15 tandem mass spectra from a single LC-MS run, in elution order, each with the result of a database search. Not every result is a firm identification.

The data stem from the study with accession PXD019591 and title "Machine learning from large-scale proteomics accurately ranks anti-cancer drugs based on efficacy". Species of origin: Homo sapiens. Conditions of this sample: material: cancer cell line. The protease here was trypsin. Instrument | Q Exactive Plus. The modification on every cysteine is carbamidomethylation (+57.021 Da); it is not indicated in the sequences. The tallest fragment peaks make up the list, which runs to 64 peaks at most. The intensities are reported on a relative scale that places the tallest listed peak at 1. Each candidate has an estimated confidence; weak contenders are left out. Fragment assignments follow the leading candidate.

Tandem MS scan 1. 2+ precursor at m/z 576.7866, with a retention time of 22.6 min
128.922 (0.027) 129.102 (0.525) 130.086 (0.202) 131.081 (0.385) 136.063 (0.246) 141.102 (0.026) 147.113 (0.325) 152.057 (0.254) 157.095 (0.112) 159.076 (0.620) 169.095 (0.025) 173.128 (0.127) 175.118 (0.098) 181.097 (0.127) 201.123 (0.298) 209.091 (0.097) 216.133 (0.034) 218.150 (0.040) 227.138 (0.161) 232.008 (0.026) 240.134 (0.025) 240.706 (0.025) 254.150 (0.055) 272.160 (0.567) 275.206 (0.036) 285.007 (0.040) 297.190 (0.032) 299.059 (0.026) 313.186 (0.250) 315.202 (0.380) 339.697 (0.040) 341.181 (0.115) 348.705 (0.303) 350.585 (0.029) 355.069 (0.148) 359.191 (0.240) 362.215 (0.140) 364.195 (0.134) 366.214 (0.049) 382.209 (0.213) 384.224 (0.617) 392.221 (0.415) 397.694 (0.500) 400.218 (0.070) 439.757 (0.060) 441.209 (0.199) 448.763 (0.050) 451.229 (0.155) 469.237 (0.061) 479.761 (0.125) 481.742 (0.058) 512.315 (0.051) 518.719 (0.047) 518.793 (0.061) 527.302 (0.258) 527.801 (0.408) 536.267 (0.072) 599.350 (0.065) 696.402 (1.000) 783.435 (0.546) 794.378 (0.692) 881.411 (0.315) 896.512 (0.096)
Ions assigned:
129.102  y1-H2O
130.086  y1-NH3
131.081  a2
141.102  internal PA-CO
147.113  y1
159.076  b2
169.095  internal PA
201.123  y2-NH3
216.133  internal SK
218.150  y2
254.150  b3-H2O
272.160  b3
297.190  y3-H2O
313.186  internal PSK
315.202  y3
341.181  b4-H2O
348.705  y7-H3PO4++
359.191  b4
384.224  y4-H3PO4
392.221  y8-H3PO4++
397.694  y7++
400.218  internal SPSK
441.209  y8++
448.763  y9-H3PO4++
512.315  y5-H3PO4
527.801  prec-H3PO4++
599.350  y6-H3PO4
696.402  y7-H3PO4
783.435  y8-H3PO4
794.378  y7
881.411  y8
896.512  y9-H3PO4
ID: SALSPSKS[Phospho]PAK, probability 99%
Modifications: phosphorylation on S8; Order taken from the database: S1-A2, P5-S8

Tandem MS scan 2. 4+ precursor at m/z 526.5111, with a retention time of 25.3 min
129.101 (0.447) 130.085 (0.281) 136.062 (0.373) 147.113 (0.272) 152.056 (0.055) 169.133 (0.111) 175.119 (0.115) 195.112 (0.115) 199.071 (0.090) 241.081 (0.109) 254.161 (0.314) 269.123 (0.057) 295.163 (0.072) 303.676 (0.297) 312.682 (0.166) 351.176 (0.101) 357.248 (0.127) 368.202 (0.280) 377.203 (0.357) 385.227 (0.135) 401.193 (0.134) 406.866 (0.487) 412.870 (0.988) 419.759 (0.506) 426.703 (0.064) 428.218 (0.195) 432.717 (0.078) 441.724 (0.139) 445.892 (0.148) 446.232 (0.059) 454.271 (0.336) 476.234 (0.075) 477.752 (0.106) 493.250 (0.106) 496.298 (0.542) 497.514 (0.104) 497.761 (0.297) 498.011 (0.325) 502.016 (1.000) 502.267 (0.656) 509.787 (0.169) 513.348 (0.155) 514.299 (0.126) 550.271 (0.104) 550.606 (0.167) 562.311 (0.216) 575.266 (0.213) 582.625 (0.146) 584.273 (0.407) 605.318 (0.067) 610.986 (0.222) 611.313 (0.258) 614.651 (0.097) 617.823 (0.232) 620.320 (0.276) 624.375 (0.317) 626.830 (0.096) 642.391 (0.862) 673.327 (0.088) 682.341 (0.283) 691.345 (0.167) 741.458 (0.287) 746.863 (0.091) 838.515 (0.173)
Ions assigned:
129.101  y1-H2O
130.085  y1-NH3
147.113  y1
254.161  b2
303.676  b5-H2O++
312.682  b5++
351.176  b3-NH3
357.248  y3
368.202  b3
377.203  b6++
419.759  y7++
432.717  b7-H2O++
441.724  b7++
454.271  y8-H3PO4++
476.234  b8-H2O++
496.298  b4
502.016  prec-H3PO4++++
502.267  prec-H3PO4++++ 13C
513.348  y4
562.311  y10-H3PO4++
584.273  b10-H3PO4++
624.375  y5-H2O
626.830  y11-H3PO4++
642.391  y5
691.345  y12-H3PO4++
741.458  y6
838.515  y7
ID: RPNKQEESES[Phospho]PVERPLK, probability 90% / RPNKQEES[Phospho]ESPVERPLK, probability 10%
Too few site-determining ions to place the modification firmly.
Modifications: phosphorylation on S10; Order taken from the database: R1-P2, S8-S10, P15-L16

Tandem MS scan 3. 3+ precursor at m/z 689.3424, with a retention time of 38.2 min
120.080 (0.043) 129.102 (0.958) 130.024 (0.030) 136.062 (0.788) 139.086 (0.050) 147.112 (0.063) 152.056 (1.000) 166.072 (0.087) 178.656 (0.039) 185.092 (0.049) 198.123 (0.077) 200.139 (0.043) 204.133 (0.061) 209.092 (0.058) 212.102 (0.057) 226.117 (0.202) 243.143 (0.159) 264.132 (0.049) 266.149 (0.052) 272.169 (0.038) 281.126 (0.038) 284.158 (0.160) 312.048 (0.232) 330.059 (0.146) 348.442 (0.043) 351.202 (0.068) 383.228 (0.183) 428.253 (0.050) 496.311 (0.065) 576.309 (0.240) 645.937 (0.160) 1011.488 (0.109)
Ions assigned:
120.080  imm F
129.102  y1-H2O
147.112  y1
204.133  y2
226.117  b2-NH3
243.143  b2
351.202  y3
576.309  y5
ID: KNPSVVIKPEACS[Phospho]PQFGK, probability 85% / other, probability 15%
Modifications: phosphorylation on S13; Order taken from the database: K1-N2, P3-S13, P14-Q15

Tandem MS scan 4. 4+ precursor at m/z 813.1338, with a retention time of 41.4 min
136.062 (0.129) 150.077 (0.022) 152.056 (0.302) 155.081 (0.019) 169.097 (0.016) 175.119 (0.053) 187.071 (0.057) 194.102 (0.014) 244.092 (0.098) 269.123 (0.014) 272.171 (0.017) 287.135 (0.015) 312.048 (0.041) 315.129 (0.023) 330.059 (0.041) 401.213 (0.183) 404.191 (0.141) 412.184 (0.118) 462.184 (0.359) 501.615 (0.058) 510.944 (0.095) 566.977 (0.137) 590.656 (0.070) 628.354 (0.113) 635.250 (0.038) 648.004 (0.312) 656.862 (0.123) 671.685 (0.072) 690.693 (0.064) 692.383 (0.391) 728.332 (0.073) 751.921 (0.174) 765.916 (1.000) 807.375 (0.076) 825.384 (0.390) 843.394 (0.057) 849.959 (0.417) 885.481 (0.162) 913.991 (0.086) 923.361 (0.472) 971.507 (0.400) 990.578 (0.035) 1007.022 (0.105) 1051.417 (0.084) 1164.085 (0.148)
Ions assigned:
155.081  internal PG
169.097  internal PA
175.119  y1
187.071  internal DA
244.092  internal AGD
269.123  internal PGGG
287.135  y2-NH3
315.129  internal AAGD
401.213  y3
412.184  internal PAAGD
462.184  y9++
510.944  b15+++
566.977  b17+++
590.656  b18+++
628.354  b12++
648.004  b20+++
656.862  b13++
671.685  b21+++
690.693  b22+++
692.383  b14++
728.332  y8-H3PO4
765.916  b15++
825.384  y9-H3PO4
849.959  b17++
885.481  b18++
913.991  b19++
923.361  y9
971.507  b20++
990.578  b9
1007.022  b21++
1051.417  y11
1164.085  b25++
ID: RAQVLATIHGHAGAFPAAGDAGEGAPGGGSS[Phospho]PER, probability 70% / RAQVLATIHGHAGAFPAAGDAGEGAPGGGS[Phospho]SPER, probability 20%
Too few site-determining ions to place the modification firmly.

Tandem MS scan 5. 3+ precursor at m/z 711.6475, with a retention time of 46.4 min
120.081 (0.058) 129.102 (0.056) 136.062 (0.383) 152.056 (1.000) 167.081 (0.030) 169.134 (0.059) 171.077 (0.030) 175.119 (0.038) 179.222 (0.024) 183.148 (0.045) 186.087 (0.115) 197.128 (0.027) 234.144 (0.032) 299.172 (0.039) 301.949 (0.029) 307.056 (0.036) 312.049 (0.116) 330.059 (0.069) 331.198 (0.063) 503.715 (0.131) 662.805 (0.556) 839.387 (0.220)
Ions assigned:
129.102  y1-H2O
186.087  b2
234.144  y2
299.172  b3
331.198  y3
503.715  y10++
ID: ANLACSPLGGGEPS[Phospho]PGAGEPSK, probability 60% / other, probability 40%

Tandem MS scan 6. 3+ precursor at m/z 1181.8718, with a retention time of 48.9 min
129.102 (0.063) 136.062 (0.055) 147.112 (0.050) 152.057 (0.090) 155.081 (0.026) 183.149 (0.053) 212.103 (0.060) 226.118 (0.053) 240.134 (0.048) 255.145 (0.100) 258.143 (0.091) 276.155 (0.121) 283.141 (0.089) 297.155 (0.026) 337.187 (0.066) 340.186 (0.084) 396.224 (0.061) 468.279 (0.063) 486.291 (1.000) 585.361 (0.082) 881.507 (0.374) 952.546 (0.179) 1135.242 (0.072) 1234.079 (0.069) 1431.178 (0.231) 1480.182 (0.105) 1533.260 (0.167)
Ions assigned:
129.102  y1-H2O
147.112  y1
155.081  b2
212.103  b3
226.118  internal PQ
255.145  a4
258.143  y2-H2O
276.155  y2
283.141  b4
297.155  internal APQ
340.186  internal PLE
396.224  internal PQAV
468.279  y4-H2O
486.291  y4
585.361  y5
881.507  y8
952.546  y9
ID: GPGAPGLAHLQES[Phospho]QAGS[Phospho]DTDVEEGKAPQAVPLEK, probability 40% / GPGAPGLAHLQES[Phospho]QAGSDT[Phospho]DVEEGKAPQAVPLEK, probability 25% / GPGAPGLAHLQESQAGS[Phospho]DT[Phospho]DVEEGKAPQAVPLEK, probability 25%
Too few site-determining ions to place the modification firmly.

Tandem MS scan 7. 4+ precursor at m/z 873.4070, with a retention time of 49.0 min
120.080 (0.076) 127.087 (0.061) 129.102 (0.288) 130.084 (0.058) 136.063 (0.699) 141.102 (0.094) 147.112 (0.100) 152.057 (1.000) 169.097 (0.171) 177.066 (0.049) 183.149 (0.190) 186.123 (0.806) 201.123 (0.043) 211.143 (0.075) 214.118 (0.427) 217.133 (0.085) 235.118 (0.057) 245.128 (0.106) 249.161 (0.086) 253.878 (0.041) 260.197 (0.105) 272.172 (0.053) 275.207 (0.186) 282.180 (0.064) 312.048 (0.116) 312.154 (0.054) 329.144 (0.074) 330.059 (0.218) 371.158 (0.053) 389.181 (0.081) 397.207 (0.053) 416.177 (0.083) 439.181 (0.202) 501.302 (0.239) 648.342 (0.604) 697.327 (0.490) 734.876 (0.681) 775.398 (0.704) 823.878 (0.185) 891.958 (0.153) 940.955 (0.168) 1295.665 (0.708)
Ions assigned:
120.080  imm F
129.102  y1-H2O
130.084  y1-NH3
141.102  internal AP-CO
147.112  y1
169.097  internal AP
186.123  a2
201.123  internal SL
214.118  b2
217.133  internal PF-CO
235.118  internal PH
245.128  internal PF
275.207  y2
329.144  b3
389.181  internal PFGS
416.177  b4
439.181  internal PPED
501.302  y4
648.342  y12-H3PO4++
697.327  y12++
891.958  y17-H3PO4++
940.955  y17++
1295.665  y12-H3PO4
ID: NVDSLSAPHNHPPEDPFGSVPFISHSGS[Phospho]PEKK, probability 60% / NVDSLSAPHNHPPEDPFGSVPFISHS[Phospho]GSPEKK, probability 15% / NVDSLSAPHNHPPEDPFGSVPFIS[Phospho]HSGSPEKK, probability 15%
Too few site-determining ions to place the modification firmly.

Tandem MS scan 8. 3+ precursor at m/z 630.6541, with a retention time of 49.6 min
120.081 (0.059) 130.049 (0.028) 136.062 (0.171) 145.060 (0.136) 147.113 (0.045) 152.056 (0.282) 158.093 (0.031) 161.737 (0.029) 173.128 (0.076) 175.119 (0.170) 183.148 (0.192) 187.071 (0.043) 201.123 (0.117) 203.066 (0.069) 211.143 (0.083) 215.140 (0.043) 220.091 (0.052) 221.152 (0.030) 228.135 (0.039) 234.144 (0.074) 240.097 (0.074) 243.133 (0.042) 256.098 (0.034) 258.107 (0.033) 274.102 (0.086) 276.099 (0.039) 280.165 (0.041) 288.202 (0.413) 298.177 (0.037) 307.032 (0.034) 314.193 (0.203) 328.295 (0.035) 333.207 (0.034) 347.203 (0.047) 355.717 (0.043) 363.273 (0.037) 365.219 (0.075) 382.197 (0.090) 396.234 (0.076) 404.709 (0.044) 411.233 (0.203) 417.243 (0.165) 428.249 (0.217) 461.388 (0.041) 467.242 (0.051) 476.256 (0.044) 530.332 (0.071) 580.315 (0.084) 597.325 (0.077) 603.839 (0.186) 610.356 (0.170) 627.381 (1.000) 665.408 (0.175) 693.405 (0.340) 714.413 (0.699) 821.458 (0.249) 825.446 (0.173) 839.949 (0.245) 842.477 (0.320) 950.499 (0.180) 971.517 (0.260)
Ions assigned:
158.093  y1-NH3
173.128  internal SL-CO
175.119  y1
183.148  internal PL-CO
201.123  internal SL
211.143  internal PL
215.140  internal LE-CO
240.097  internal QE-H2O
243.133  internal LE
258.107  internal QE
280.165  internal PSL-H2O
288.202  y2
298.177  internal PSL
314.193  y5++
347.203  b7-H3PO4++
396.234  b4-H3PO4
411.233  b8-H3PO4++
417.243  y3
530.332  y4
580.315  b6-H3PO4
610.356  y5-NH3
627.381  y5
693.405  b7-H3PO4
714.413  y6
821.458  b8-H3PO4
825.446  y7-NH3
839.949  y15-H3PO4++
842.477  y7
950.499  b9-H3PO4
971.517  y8
ID: LGS[Phospho]RPSLQEQSPLELR, probability 70% / LGSRPS[Phospho]LQEQSPLELR, probability 30%
Too few site-determining ions to place the modification firmly.

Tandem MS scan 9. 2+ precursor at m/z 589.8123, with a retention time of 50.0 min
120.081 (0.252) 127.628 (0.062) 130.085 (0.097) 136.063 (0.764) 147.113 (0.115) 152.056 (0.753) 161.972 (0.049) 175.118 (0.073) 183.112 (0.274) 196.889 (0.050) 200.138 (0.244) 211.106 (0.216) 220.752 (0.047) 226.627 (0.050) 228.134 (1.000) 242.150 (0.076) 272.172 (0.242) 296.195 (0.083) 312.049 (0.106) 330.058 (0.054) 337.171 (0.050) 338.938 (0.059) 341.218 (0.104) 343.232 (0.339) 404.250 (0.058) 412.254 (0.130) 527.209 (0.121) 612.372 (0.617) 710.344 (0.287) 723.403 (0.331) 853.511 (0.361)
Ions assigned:
130.085  y1-NH3
147.113  y1
200.138  a2
211.106  b2-NH3
228.134  b2
242.150  internal IQ
341.218  b3
343.232  y3
412.254  y4-H3PO4
612.372  y6-H3PO4
710.344  y6
853.511  y8-H3PO4
ID: LNIQSLS[Phospho]PVK, probability 95%
Modifications: phosphorylation on S7; Order taken from the database: L1-N2, S5-S7, P8-V9

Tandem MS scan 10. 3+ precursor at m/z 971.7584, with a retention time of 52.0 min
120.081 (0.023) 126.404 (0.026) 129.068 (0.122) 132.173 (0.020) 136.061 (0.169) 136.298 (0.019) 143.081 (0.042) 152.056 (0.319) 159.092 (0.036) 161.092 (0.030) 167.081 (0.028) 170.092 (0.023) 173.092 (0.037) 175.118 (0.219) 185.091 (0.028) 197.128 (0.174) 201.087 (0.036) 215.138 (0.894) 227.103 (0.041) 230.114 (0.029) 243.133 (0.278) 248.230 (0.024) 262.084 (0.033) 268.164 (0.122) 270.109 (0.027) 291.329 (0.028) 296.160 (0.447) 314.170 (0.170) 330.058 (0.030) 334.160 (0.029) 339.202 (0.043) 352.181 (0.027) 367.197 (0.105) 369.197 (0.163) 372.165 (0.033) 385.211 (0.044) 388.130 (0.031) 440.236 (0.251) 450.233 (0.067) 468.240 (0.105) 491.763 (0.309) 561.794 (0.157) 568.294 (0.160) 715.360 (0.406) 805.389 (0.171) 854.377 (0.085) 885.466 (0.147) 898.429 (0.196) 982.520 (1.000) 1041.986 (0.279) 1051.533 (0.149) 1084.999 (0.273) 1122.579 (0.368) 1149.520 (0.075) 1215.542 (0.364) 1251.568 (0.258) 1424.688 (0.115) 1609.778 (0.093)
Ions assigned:
120.081  imm F
143.081  internal AA
159.092  imm W
173.092  internal AT
175.118  y1
215.138  a2
243.133  b2
262.084  internal TC
268.164  internal PGL
296.160  b3-H2O
314.170  b3
367.197  b4-H2O
369.197  y3
372.165  internal WGQ
385.211  b4
440.236  y4
468.240  b5-H2O
491.763  y9++
561.794  y11-H3PO4++
568.294  y5
715.360  y6
805.389  y17-H3PO4++
854.377  y17++
885.466  y8
898.429  y18-H3PO4++
982.520  y9
1041.986  y21-H3PO4++
1051.533  y10-H3PO4
1122.579  y11-H3PO4
1149.520  y10
1251.568  y25-H3PO4++
1424.688  y15-H3PO4
1609.778  y17-H3PO4
ID: EIAATCSGTEWGQSSGAAS[Phospho]PGLFQAGHR, probability 99%
Modifications: phosphorylation on S19; Order taken from the database: E1-I2, T5-W11, G12-A18, G21-L22, G26-H27

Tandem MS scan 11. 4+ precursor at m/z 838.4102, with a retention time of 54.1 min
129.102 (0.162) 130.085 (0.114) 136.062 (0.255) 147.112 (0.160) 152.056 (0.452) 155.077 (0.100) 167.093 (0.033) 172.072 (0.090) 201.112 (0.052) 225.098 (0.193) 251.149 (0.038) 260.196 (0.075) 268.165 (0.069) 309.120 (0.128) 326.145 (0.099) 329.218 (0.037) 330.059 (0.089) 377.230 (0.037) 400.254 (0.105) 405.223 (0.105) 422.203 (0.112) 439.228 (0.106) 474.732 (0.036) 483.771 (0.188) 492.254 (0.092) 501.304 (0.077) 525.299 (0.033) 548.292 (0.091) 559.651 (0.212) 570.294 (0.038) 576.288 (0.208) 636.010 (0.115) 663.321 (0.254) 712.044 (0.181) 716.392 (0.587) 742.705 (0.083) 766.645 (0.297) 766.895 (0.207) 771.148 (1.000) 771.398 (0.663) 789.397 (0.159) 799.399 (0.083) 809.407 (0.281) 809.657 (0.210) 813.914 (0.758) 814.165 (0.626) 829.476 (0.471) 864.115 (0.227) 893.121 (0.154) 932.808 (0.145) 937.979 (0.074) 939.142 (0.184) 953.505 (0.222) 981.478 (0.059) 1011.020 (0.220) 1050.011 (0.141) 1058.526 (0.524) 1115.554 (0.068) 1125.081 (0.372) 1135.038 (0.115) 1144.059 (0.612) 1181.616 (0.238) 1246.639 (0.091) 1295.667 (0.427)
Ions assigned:
129.102  y1-H2O
130.085  y1-NH3
147.112  y1
172.072  b2
225.098  internal HS
251.149  internal LH
260.196  y2
268.165  internal PGL
309.120  b4-NH3
326.145  b4
329.218  y3-H3PO4
400.254  y4-H3PO4
405.223  internal PGLH
422.203  b5-NH3
439.228  b5
483.771  y9-H3PO4++
492.254  internal PGLHS
501.304  y5-H3PO4
548.292  a6
570.294  internal PMLDL
576.288  b6
663.321  b7
716.392  y7-H3PO4
813.914  prec-H3PO4++++
814.165  prec-H3PO4++++ 13C
829.476  y8-H3PO4
953.505  y18-H3PO4++
1011.020  y19-H3PO4++
1050.011  b20-H2O++
1115.554  b21++
1125.081  y21-H3PO4++
1135.038  b22-H2O++
1144.059  b22++
1181.616  y22-H3PO4++
1295.667  y24-H3PO4++
ID: GNPGLHSPMLDLDNDTRPSVLGHLSQTAS[Phospho]LK, probability 85% / GNPGLHSPMLDLDNDTRPSVLGHLSQT[Phospho]ASLK, probability 10%
Too few site-determining ions to place the modification firmly.
Modifications: phosphorylation on S29; Order taken from the database: G1-N2, P3-G4, P8-L21, H23-S29

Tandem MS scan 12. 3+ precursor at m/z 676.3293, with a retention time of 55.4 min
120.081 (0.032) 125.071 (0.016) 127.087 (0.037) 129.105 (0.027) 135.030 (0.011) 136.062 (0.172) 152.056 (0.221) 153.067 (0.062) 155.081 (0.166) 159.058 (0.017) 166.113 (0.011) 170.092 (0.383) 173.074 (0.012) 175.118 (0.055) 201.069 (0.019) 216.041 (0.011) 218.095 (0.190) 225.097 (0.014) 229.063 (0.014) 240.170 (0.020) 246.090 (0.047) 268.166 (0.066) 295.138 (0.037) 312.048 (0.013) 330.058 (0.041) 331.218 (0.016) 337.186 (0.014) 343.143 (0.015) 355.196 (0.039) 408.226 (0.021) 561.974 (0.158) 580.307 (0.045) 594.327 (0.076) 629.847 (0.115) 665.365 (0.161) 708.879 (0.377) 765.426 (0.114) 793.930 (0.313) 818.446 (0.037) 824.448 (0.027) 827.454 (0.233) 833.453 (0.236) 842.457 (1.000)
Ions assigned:
127.087  internal PG-CO
155.081  internal PG
166.113  y2++
175.118  y1
218.095  a2
229.063  b2-NH3
246.090  b2
268.166  internal PGL
331.218  y2
343.143  b3
355.196  internal PGLS
408.226  y8-H3PO4++
594.327  y12-H3PO4++
629.847  y13-H3PO4++
665.365  y14-H3PO4++
708.879  y15-H3PO4++
765.426  y16-H3PO4++
793.930  y17-H3PO4++
842.457  y18-H3PO4++
ID: NMPGLSAATLASLGGTS[Phospho]SRR, probability 30% / NMPGLSAATLASLGGTSS[Phospho]RR, probability 30% / NMPGLSAATLASLGGT[Phospho]SSRR, probability 20% / NMPGLSAATLAS[Phospho]LGGTSSRR, probability 10%
Too few site-determining ions to place the modification firmly.

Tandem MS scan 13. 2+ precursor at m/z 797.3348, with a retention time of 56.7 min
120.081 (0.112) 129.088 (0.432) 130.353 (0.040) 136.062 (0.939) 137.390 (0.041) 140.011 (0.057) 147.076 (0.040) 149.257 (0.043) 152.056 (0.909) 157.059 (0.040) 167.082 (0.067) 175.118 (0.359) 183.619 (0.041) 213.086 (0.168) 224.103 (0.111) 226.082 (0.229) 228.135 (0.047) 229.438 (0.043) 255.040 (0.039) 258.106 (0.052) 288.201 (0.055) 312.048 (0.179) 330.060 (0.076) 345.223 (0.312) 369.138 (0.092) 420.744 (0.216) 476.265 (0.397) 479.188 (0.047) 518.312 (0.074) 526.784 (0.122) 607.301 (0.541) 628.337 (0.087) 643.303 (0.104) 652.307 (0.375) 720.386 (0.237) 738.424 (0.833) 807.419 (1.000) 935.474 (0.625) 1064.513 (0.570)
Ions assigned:
157.059  b2-H3PO4
175.118  y1
255.040  b2
258.106  internal EQ
288.201  y2
345.223  y3
476.265  y4
607.301  y5
720.386  y6
807.419  y7
935.474  y8
1064.513  y9
ID: SS[Phospho]SSTEQSLMMGLR, probability 30% / S[Phospho]SSSTEQSLMMGLR, probability 20% / SSSS[Phospho]TEQSLMMGLR, probability 20% / SSS[Phospho]STEQSLMMGLR, probability 20%
Too few site-determining ions to place the modification firmly.

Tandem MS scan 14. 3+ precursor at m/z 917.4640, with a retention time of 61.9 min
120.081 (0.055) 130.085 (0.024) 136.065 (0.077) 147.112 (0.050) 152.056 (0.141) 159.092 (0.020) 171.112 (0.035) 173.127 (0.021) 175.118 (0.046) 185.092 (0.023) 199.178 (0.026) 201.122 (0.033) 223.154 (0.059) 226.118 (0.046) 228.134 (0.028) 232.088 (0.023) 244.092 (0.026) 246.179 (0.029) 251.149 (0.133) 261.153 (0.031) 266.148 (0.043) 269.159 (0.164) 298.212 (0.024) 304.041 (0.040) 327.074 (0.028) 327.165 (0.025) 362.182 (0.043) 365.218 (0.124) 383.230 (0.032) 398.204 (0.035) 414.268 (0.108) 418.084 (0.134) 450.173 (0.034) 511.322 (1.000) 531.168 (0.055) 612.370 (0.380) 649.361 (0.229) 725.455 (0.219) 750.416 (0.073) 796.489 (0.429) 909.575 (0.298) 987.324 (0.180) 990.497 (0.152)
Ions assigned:
130.085  y1-NH3
147.112  y1
171.112  internal LG
173.127  internal VT-CO
201.122  internal VT
223.154  a2
244.092  internal EN
246.179  y2
251.149  b2
266.148  internal PPA
298.212  internal ALL
362.182  b3-H2O
365.218  internal PPAV
383.230  internal AITP
414.268  y4
511.322  y5
612.370  y6
649.361  b6
725.455  y7
750.416  b7
796.489  y8
909.575  y9
990.497  b11-H3PO4
ID: HIELGVTGGGS[Phospho]PENGDGALLAITPPAVK, probability 90%
Modifications: phosphorylation on S11; Order taken from the database: H1-I2, E3-V6, G8-L19, P25-A26

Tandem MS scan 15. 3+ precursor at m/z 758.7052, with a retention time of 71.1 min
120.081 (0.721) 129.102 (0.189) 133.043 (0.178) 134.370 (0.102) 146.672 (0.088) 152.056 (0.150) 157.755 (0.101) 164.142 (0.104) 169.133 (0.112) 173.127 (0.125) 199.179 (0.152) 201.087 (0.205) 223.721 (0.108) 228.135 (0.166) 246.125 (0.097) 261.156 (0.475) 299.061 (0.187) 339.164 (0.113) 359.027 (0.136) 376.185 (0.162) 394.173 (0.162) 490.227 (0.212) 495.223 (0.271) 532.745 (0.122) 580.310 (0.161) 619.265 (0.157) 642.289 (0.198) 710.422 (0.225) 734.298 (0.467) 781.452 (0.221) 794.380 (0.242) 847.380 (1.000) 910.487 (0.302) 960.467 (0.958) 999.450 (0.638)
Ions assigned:
129.102  y1-H2O
133.043  imm C(cam)
201.087  internal AE
228.135  internal QV
261.156  y2
339.164  b3-NH3
376.185  y3
490.227  y4
580.310  b5-NH3
619.265  y5
710.422  b6
734.298  y6
781.452  b7
847.380  y7
910.487  b8
960.467  y8
ID: QQVQLLAEMCILIDENDNK, probability 99%
Modifications: only the fixed ones; Order taken from the database: Q1-L6, M9-I11, N18-K19